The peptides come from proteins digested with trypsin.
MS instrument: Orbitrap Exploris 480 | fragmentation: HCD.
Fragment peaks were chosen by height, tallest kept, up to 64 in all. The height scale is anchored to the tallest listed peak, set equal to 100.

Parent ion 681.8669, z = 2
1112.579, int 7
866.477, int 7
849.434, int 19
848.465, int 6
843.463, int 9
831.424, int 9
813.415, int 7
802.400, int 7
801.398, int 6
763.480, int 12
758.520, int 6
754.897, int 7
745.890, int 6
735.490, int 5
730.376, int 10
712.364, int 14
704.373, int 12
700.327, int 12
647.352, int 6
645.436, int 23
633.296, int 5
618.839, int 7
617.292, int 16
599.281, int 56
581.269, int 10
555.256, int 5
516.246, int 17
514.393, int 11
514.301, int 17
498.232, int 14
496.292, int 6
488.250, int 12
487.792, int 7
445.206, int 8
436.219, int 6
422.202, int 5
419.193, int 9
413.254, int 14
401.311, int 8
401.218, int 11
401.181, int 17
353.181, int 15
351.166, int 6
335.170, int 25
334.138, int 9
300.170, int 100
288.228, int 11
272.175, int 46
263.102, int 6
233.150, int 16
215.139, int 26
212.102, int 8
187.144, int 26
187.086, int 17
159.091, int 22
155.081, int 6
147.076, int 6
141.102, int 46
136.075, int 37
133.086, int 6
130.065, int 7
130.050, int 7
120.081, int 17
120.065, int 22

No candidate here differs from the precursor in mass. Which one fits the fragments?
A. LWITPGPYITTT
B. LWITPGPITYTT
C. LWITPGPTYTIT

LWITPGPTYTIT, option C.

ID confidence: 99%
Peaks accounted for: y1+ 120.065, y2+ 233.150, y8+ 849.434, b2+ 300.170, b3+ 413.254, b4+ 514.301, b8+ 866.477, y2-H2O+ 215.139, y8-H2O+ 831.424, b4-H2O+ 496.292, b8-H2O+ 848.465, b10-H2O+ 1112.579, a2+ 272.175, internal TPGP 353.181, internal WIT 401.218, internal GPTY 419.193, internal PGPTY 516.246, internal PGPTYT 617.292, imm(Y) 136.075, imm(W) 159.091